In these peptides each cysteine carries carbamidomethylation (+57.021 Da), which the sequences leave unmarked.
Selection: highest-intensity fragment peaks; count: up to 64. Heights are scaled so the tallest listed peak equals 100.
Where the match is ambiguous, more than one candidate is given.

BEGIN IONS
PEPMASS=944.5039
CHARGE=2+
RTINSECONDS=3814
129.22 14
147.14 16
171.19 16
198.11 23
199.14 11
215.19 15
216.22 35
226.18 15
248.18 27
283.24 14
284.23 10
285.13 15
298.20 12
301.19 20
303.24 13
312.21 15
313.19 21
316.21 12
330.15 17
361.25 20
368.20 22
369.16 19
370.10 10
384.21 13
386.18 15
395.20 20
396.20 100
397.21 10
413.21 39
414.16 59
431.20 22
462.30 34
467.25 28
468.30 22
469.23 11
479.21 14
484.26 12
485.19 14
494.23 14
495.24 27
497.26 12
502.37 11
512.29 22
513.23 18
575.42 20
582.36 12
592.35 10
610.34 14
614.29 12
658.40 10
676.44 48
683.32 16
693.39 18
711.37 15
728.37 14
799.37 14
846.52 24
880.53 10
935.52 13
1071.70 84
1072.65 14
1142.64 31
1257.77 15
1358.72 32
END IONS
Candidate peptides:
1. QSNTVTDAPQGITLTLTK, low
2. QSNTVTDAPQGLTLTLTK, low
The I/L forms fit the peaks equally well.
Annotation (best match):
147.14 → y1 +K
248.18 → y2 +T
361.25 → y3 +L
462.30 → y4 +T
575.42 → y5 +L
676.44 → y6 +T
846.52 → y8 +GI
1071.70 → y10 +PQ
1142.64 → y11 +A
1257.77 → y12 +D
1358.72 → y13 +T
880.53 → y17++
216.22 → b2 +QS
330.15 → b3 +N
431.20 → b4 +T
658.40 → y6-H2O
198.11 → b2-H2O
312.21 → b3-H2O
313.19 → b3-NH3
413.21 → b4-H2O
414.16 → b4-NH3
512.29 → b5-H2O
614.29 → b6-NH3
728.37 → b7-H2O
799.37 → b8-H2O
935.52 → precursor-H2O++
1072.65 → y10 M+1

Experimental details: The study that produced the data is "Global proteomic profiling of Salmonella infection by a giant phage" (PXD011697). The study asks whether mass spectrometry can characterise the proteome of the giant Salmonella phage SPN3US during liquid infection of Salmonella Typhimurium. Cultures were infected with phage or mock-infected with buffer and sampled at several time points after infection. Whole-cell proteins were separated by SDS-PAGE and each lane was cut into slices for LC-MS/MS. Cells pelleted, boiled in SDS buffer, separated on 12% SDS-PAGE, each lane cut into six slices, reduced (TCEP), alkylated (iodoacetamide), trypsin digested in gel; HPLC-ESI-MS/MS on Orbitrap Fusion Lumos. The sample: organism: Salmonella enterica serovar Typhimurium; material: cells; medium: M9CA medium with glucose. Protein cleavage by trypsin. Analysis was carried out on Orbitrap Fusion Lumos. Low-resolution MS/MS; allow 0.5 m/z on fragment masses.